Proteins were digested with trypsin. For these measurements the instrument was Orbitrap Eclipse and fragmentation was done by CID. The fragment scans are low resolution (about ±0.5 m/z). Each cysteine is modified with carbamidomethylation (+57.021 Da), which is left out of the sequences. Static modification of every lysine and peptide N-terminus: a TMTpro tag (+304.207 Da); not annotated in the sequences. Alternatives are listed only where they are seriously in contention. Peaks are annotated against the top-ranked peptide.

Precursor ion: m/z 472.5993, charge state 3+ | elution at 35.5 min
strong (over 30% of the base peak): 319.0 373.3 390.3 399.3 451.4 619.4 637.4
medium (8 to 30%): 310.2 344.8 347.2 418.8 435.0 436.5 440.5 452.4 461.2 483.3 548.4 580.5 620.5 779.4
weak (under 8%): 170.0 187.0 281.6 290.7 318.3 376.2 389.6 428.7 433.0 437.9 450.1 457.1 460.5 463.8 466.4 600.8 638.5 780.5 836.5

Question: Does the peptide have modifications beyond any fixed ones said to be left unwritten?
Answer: Yes, it bears oxidation on M1.

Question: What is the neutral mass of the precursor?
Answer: 1414.776 Da. Working: subtract the proton mass 1.00728 from the m/z, then multiply by 3.

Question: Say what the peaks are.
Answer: 451.4 is y1 +K, 637.4 is y3 +GE, 779.4 is b4, 390.3 is b4^2, 619.4 is y3-H2O, 418.8 is y5^2 or b5^2, 580.5 is y2 or b2, 620.5 is y3-H2O isotope, 638.5 is y3 isotope, 780.5 is b4 isotope

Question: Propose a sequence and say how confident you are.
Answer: M(ox)QAQGEK (firm)

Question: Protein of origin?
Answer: Solute carrier family 25 (mitochondrial carrier; phosphate carrier), member 23 (Slc25a23, F7BBH5), residues 151 to 157.

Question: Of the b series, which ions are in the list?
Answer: b4.

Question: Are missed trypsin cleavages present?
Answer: It has none.